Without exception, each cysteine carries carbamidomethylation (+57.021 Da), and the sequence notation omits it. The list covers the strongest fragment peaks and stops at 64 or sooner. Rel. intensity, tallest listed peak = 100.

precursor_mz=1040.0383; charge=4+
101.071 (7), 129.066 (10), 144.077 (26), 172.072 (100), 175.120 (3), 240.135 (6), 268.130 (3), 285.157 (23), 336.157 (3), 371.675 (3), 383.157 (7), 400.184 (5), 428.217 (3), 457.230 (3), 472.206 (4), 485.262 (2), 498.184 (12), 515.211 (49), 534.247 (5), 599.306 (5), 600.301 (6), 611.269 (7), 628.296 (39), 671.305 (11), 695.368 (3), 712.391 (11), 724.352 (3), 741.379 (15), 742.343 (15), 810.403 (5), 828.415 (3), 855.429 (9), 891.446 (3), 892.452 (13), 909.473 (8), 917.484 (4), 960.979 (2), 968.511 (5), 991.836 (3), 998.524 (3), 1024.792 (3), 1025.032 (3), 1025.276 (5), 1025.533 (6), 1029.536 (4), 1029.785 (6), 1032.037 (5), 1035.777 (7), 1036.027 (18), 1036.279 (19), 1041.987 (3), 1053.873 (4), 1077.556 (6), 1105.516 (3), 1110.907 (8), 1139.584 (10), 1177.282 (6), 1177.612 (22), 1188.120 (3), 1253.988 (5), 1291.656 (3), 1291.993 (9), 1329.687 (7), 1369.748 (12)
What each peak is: imm(Q) = 101.071, a1 = 144.077, b1 = 172.072, y1 = 175.120, b2-NH3 = 268.130, b2 = 285.157, y5²⁺ = 336.157, y6²⁺ = 371.675, b3-NH3 = 383.157, b3 = 400.184, y7²⁺ = 428.217, int(IDDI) = 457.230, b4-NH3 = 498.184, b4 = 515.211, y4 = 534.247, a5 = 600.301, b5-NH3 = 611.269, b5 = 628.296, y5 = 671.305, b6-NH3 = 724.352, b6 = 741.379, y6 = 742.343, b7-H2O = 810.403, b7 = 828.415, y7 = 855.429, y15²⁺ = 892.452, b8-H2O = 909.473, y16²⁺ = 960.979, y8 = 968.511, y25³⁺ = 991.836, b9 = 998.524, p-NH3⁴⁺ = 1035.777, p-NH3⁴⁺ iso1 = 1036.027, p-NH3⁴⁺ iso2 = 1036.279, y27³⁺ = 1053.873, y28³⁺ = 1077.556, y18²⁺ = 1105.516, y30³⁺ = 1139.584, y31³⁺ = 1177.282, y31³⁺ iso1 = 1177.612, y34³⁺ = 1291.656, y34³⁺ iso1 = 1291.993
Call: [+43.0058]-QIDDILSVASVRPAVLQVECHPYLAQNELIAHCQAR (99%)
Mods: carbamylation on the N-terminus; Formula: C179H290N54O56S2; Calculated monoisotopic mass: 4156.0946 Da; Precursor error: +7.1 ppm; Explained intensity: 81%; Protein: Aldo-keto reductase family 1 member A1 (AKR1A1, P14550); Position in protein: 168-203; Taxon: Homo sapiens; Residues the ladder does not order: S10-V11, R12-V18, E19-C20, P22-E28, C33-A35

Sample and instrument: Sampled organism(s): Homo sapiens. The sample: clinical group: histologically normal; time: adult; material: CD4+ T cells; extract: basic reversed-phase peptide fractionation; method: basic reversed-phase fractionation, LTQ Orbitrap Velos; fraction: 01. The proteins underwent trypsin digestion. The data were collected using HCD fragmentation.